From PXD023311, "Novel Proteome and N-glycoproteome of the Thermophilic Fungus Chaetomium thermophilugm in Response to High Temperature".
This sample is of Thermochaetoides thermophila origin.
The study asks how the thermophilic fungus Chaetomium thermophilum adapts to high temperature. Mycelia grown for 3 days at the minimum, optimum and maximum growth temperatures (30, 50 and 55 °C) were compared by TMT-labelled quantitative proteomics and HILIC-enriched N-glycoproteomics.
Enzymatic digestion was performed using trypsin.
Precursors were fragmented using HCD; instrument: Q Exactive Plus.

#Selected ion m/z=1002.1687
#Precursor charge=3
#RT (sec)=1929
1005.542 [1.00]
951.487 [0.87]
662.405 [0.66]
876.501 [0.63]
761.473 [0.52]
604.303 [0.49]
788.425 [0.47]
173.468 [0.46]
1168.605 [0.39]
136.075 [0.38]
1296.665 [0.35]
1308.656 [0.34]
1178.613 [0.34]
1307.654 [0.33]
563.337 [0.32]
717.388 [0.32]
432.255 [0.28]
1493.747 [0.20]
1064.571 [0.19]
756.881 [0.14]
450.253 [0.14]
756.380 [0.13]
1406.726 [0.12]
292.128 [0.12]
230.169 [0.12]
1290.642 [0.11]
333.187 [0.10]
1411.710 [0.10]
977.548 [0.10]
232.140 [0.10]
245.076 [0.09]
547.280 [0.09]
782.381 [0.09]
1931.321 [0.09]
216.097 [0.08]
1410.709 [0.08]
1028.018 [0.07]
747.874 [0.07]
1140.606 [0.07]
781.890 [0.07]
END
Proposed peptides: {"[TMT6plex]-GYIVVDEYQNTSVENIYALGDVTGR": "very strong"}
Calculated monoisotopic mass: 3003.5028 Da
Precursor mass error: -6.2 ppm
Explained intensity: 88%
Cleavages seen: 22 of 24
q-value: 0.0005
Protein: Glutathione reductase (CTHT_0001910, G0RZ70)
Taxon: Chaetomium thermophilum
Observed mass: 3003.484 Da
Order not fixed by the main ion series: G1-Y2, G24-R25
Annotated peaks:
- 136.075: imm Y
- 216.097: internal-NT
- 230.169: tag ion
- 232.140: y2
- 245.076: internal-DE
- 292.128: internal-YQ
- 333.187: y3
- 432.255: y4
- 450.253: b2
- 547.280: y5
- 563.337: b3
- 604.303: y6
- 662.405: b4
- 717.388: y7
- 761.473: b5
- 788.425: y8
- 876.501: b6
- 951.487: y9
- 977.548: a7
- 1005.542: b7
- 1064.571: y10
- 1140.606: a8
- 1168.605: b8
- 1178.613: y11
- 1296.665: b9
- 1307.654: y12
- 1308.656: y12 isotope
- 1406.726: y13
- 1410.709: b10
- 1411.710: b10 isotope
- 1493.747: y14